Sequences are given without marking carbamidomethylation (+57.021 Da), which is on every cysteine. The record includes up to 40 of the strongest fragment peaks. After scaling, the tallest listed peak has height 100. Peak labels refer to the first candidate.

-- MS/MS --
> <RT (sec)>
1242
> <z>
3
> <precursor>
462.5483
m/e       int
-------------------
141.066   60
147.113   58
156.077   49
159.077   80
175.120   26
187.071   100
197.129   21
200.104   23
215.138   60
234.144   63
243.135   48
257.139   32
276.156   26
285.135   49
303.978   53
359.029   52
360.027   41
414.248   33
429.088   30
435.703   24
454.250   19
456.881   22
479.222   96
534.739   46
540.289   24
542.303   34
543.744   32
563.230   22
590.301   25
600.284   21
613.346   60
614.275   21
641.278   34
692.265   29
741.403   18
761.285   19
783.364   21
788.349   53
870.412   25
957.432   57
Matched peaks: 156.077 (y1), 540.289 (y4), 783.364 (y6), 870.412 (y7), 435.703 (y7²⁺), 957.432 (y8), 479.222 (y8²⁺), 543.744 (y9²⁺), 600.284 (y10²⁺), 187.071 (b2), 534.739 (y9-H2O²⁺), 159.077 (a2)
Top hit: GELESSDQVREH
Estimated confidence: secure
PTMs: none; Molecular formula: C55H88N18O24; Calculated monoisotopic mass: 1384.6219 Da; Precursor error: +0.9 ppm; Intensity explained: 36%; Bonds covered: 7 of 11; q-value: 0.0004; From protein: Ribosome binding protein 1 (RRBP1, F1MDC1); Position in protein: 1335-1346; Taxon: Bos taurus; Order taken from the database: G1-E2, D7-Q8, V9-E11

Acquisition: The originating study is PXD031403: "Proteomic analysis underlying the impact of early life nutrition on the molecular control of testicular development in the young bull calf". Sample source (organism): Bos taurus. Conditions of this sample: material: testes parenchyma. The digesting enzyme was trypsin. The fragmentation method was HCD, and the measurements were made on Q Exactive.